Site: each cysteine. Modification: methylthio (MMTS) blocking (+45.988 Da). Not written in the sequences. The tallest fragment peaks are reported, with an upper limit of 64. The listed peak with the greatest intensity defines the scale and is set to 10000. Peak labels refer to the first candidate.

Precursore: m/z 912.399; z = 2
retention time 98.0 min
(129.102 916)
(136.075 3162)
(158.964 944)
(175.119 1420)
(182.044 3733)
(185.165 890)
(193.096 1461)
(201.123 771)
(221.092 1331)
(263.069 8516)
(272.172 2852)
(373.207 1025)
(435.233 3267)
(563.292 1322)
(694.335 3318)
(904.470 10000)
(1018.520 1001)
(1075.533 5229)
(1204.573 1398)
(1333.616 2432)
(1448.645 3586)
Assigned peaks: 136.075 (Imm-Y), 175.119 (y1), 263.069 (b2), 272.172 (y2), 435.233 (y3), 563.292 (y4), 694.335 (y5), 904.470 (y7), 1018.520 (y8), 1075.533 (y9), 1204.573 (y10), 1333.616 (y11), 1448.645 (y12)
Suggested sequence: DM(ox)IDEEGNPIMQYPR, 99%
Mods: oxidation on M2; Chemical formula: C76H118N20O28S2; Theoretical neutral mass: 1822.7866 Da; Share of listed intensity explained: 81%; Backbone bonds with an ion: 12 of 14; Taxon: Saccharomyces cerevisiae; Residues the ladder does not order: D1-M2, P9-I10

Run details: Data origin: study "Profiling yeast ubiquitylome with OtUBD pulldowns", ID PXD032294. Taxonomy: Saccharomyces cerevisiae. Recorded for this sample: material: whole cell lysate, affinity pulldown eluate; medium: YPD; time: mid-exponential phase. The protease here was trypsin. The measurements were made on Q Exactive.